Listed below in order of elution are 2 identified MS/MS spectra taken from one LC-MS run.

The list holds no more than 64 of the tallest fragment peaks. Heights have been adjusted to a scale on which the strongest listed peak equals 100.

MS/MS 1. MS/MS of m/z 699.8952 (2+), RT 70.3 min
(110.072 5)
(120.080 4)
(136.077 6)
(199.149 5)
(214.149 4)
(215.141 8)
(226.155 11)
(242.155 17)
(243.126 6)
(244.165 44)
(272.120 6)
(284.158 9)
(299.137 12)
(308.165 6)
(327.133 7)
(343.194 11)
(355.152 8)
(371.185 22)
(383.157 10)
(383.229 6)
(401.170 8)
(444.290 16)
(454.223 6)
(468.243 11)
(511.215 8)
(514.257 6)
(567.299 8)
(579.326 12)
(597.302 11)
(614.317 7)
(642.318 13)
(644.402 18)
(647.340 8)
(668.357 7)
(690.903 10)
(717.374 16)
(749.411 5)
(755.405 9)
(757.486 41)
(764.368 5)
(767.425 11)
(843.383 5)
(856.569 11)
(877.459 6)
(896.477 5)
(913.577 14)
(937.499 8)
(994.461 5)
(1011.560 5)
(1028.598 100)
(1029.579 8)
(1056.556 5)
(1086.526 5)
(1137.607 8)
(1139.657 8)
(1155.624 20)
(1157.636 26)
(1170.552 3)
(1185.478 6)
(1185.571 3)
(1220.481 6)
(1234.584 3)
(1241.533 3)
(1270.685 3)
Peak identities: y2 244.165; y4 444.290; y6 644.402; y7 757.486; y9 913.577; y10 1028.598; y11 1157.636; y11²⁺ 579.326; b7 642.318; b8 755.405; b11 1056.556; b12 1155.624; y2-H2O 226.155; y10-NH3 1011.560; b10-H2O 937.499; b12-H2O 1137.607; a7 614.317; p-H2O²⁺ 690.903; LT internal 215.141; EN(deam)GV internal 401.170
Assignment: AGLEN(deam)GVLTVTVPK
Posterior probability: 99%
Precursor mass error: -0.5 ppm
Neutral mass: 1397.776 Da

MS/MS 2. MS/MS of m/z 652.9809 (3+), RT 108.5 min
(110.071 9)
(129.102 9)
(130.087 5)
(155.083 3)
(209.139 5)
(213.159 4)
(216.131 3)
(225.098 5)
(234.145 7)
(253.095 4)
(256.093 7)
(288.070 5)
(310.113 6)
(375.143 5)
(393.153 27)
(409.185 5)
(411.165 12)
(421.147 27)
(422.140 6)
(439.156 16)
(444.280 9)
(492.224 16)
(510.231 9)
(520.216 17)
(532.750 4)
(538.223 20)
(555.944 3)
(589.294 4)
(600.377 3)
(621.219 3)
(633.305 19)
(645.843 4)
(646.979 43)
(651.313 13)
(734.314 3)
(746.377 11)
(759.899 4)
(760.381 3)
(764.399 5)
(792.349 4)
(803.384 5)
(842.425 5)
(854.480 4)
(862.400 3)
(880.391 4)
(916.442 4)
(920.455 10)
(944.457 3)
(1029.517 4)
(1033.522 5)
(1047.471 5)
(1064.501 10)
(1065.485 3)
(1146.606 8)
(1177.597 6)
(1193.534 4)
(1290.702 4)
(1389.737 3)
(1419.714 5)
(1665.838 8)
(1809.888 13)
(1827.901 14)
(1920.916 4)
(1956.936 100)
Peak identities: y2 234.145; y4 444.280; y5 600.377; y8 1193.534; y10 1419.714; y11²⁺ 759.899; y14 1827.901; b4 439.156; b5 538.223; b6 651.313; b7 764.399; b13²⁺ 862.400; y1-H2O 129.102; y1-NH3 130.087; y2-H2O 216.131; y14-H2O 1809.888; b4-H2O 421.147; b5-H2O 520.216; b6-H2O 633.305; b7-H2O 746.377; a4 411.165; a5 510.231; p-H2O³⁺ 646.979; p 1956.936; VI internal 213.159; DH-CO internal 225.098; DH internal 253.095; GDH internal 310.113; GDHV internal 409.185; imm. H 110.071
Assignment: EGDHVIIGQC(gsh)RPLSK
Posterior probability: 85%
Precursor mass error: +0.8 ppm
Neutral mass: 1955.921 Da

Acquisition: The study asks how after-ripening, which reduces grain dormancy, changes phosphosignaling in barley embryos during water imbibition. Freshly harvested and after-ripened half-grains were imbibed for 0, 1, 3 and 10 h, and the phosphoproteomes of the dissected embryos were compared. Embryos from imbibed half-grains were extracted in 8 M urea, digested with Lys-C and trypsin, and SDB-XC desalted. Phosphopeptides were enriched by HAMMOC titania tips and analysed by LC-MS/MS on a TripleTOF 5600. Recorded for this sample: organism: Hordeum vulgare; strain: Golden Promise; material: embryo; extract: phosphopeptide enrichment (HAMMOC, titania). For digestion, trypsin was used. Instrument = TripleTOF 5600.